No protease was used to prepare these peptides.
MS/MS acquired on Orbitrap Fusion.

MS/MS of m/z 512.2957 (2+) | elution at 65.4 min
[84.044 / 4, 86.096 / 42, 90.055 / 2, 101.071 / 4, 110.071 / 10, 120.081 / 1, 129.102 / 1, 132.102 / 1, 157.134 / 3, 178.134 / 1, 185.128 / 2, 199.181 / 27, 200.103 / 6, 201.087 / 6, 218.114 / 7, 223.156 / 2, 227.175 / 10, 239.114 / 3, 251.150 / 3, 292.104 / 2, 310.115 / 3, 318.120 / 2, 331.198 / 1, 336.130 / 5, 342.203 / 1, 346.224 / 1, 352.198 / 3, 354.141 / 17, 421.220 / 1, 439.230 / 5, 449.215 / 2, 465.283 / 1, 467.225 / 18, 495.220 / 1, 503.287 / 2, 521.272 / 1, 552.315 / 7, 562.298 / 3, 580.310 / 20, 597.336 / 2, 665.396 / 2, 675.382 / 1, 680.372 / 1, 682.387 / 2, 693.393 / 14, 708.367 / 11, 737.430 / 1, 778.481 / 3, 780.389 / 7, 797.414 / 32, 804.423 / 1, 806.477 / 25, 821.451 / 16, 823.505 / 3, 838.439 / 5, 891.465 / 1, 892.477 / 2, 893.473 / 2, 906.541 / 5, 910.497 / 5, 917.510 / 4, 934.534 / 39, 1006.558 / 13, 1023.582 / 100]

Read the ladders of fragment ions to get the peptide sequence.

The precursor ion at m/z 512.2957 carries charge 2+, so its neutral mass is 1022.577 Da.

y ions read from the C-terminal end; the starting point is water plus a proton (19.018):
y1 90.055: +71.037 = A
y2 218.114: +128.059 = Q
y3 331.198: +113.084 = L/I
y(n) 682.387: +351.189 = a gap, left open
y(n) 797.414: +115.027 = D
y(n) 910.497: +113.083 = L/I
Gap from the last y ion to MH+: 113.09 = L/I

b series read N-terminus first; origin at a proton (1.007):
b2 227.175: +226.168 = possibly L/I + L/I
b3 342.203: +115.028 = D
b5 580.310: +238.107 = perhaps H + T (order unknown)
b6 693.393: +113.083 = L/I
b7 806.477: +113.084 = L/I
b8 934.534: +128.057 = Q
Going from the last b ion to the whole peptide (MH+ minus water): 71.04 = A

What the steps support is LLD{238.107}LLQA; they leave the rest open. L is written for L/I.

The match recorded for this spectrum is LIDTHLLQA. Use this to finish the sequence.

238.107: TH, 238.107 by calculation
Total: 1022.576 Da calculated, 1022.577 Da from the precursor.

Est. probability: 0.99
Interpreted peaks:
p 1023.582
immonium L/I 86.096
b(8) 934.534
y(7) 797.414
a(2) 199.181
b(7) 806.477
b(5) 580.310
int(IDTH) 467.225
int(DTH) 354.141
b(6) 693.393
b(2) 227.175
immonium H 110.071
y(2) 218.114
y(7)-17 780.389
a(5) 552.315
y(2)-18 200.103
y(2)-17 201.087
a(8) 906.541
int(DTH-18) 336.130
y(8) 910.497
immonium Q-17 84.044
b(8)-17 917.510
immonium Q 101.071
a(7) 778.481
int(HL) 251.150
int(THL) 352.198
int(TH) 239.114
b(5)-18 562.298
y(6) 682.387
p-18^2 503.287
y(8)-17 893.473
y(1) 90.055
a(6) 665.396
int(HL-28) 223.156
int(THLL) 465.283
y(3) 331.198
b(6)-18 675.382
b(3) 342.203